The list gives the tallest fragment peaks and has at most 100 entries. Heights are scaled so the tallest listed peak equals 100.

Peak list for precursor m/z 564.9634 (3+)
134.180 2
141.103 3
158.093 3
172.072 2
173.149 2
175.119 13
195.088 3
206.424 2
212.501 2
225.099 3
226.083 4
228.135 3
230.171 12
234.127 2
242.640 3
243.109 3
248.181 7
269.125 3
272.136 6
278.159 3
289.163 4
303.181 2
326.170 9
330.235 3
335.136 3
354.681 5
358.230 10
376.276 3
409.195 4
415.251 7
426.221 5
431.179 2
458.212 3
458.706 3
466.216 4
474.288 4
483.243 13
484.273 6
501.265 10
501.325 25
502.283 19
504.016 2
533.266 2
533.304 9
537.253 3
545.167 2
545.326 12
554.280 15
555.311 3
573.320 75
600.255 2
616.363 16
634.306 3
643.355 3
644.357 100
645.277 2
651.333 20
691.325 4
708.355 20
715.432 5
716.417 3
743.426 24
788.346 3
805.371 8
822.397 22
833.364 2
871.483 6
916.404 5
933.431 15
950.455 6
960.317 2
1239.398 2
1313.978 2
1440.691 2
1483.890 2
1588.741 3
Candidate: (+229.16)-QGSAAVQNGPAGHNR - 0.99
Precursor error: +1.7 ppm | Cleavages seen: 14 of 14 | Protein: Raftlin (Rftn1, Q6A0D4) | Protein positions: 514-528 | Organism: Mus musculus | Residues the ladder does not order: none
Fragment annotation: 644.357 b5, 573.320 b4, 743.426 b6, 822.397 y8, 651.333 y6, 708.355 y7, 502.283 b3, 616.363 a5, 554.280 y5, 933.431 y9-NH3, 175.119 y1, 483.243 y4, 545.326 a4, 230.171 intact tag, 358.230 b1, 326.170 y6++, 805.371 y8-NH3, 415.251 b2, 950.455 y9, 871.483 b7, 484.273 b3-H2O, 272.136 y2-NH3, 354.681 y7++, 715.432 a6, 426.221 y3, 466.216 y4-NH3, 409.195 y3-NH3, 289.163 y2, 691.325 y7-NH3, 474.288 a3, 555.311 b4-H2O, 634.306 y6-NH3, 537.253 y5-NH3, 330.235 a1, 228.135 internal VQ, 269.125 internal NGP, 195.088 internal GH, 158.093 y1-NH3, 243.109 internal QN, 172.072 internal NG

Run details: The material is from Mus musculus. Experimental condition: material: spinal cord, Triton X-100 insoluble fraction; extract: 0.5% Triton X-100 insoluble fraction. Enzyme used for proteolysis: trypsin. For these measurements the instrument was Orbitrap Fusion Lumos.